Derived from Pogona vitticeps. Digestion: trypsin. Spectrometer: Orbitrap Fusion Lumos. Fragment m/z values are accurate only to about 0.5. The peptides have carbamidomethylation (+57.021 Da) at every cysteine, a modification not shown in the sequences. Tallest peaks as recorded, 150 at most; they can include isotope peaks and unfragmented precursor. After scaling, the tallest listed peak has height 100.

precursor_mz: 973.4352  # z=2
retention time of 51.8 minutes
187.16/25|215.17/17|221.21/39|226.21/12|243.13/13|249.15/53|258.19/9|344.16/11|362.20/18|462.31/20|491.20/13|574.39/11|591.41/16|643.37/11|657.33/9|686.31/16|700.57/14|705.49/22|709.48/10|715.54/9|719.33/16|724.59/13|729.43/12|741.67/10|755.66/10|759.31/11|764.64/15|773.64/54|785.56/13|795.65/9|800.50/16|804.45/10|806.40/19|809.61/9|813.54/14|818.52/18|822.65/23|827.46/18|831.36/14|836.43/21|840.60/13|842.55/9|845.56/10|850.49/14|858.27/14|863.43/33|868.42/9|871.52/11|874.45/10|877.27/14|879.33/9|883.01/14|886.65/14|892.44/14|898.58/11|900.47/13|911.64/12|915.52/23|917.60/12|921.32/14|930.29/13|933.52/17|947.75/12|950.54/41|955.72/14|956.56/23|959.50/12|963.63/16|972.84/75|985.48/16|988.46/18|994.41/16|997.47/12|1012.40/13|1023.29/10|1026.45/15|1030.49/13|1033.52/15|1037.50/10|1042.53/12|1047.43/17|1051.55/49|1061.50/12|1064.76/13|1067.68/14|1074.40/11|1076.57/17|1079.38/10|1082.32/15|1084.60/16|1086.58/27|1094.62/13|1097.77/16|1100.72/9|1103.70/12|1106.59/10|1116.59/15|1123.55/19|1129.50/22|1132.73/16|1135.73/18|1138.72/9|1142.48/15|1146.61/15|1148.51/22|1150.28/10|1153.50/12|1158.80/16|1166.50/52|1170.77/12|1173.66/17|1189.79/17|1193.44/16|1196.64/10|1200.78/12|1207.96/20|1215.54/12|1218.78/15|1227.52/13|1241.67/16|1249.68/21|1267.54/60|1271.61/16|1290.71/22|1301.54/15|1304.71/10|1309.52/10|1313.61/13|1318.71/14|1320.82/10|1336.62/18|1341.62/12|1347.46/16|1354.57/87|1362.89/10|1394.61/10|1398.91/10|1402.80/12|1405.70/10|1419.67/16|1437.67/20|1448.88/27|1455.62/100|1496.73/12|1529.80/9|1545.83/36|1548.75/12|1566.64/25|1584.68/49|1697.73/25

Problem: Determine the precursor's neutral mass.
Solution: In daltons, 1944.856, from (m/z − 1.00728) × 2.

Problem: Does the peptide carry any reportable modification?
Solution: Negative.

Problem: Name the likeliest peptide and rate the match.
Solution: TFLETSTDTSGTNEWEK
Estimated probability: 0.99

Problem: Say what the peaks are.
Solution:
462.31: y3
591.41: y4
806.40: y6
863.43: y7
950.54: y8
1051.55: y9
1166.50: y10
1267.54: y11
1354.57: y12
1455.62: y13
1584.68: y14
1697.73: y15
249.15: b2
362.20: b3
491.20: b4
258.19: y2-H2O
1148.51: y10-H2O
1336.62: y12-H2O
1437.67: y13-H2O
1566.64: y14-H2O
344.16: b3-H2O
221.21: a2

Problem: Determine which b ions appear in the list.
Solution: b2, b3 and b4.

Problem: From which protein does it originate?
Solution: Band 4.1-like protein 3 isoform X1 (EPB41L3, A0A6J0TT08), residues 782 to 798.

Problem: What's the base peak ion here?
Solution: m/z 1455.62 is labelled y13, which refers to the last 13 residues (TSTDTSGTNEWEK), charge 1+.

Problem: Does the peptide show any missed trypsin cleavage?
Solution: No site was missed.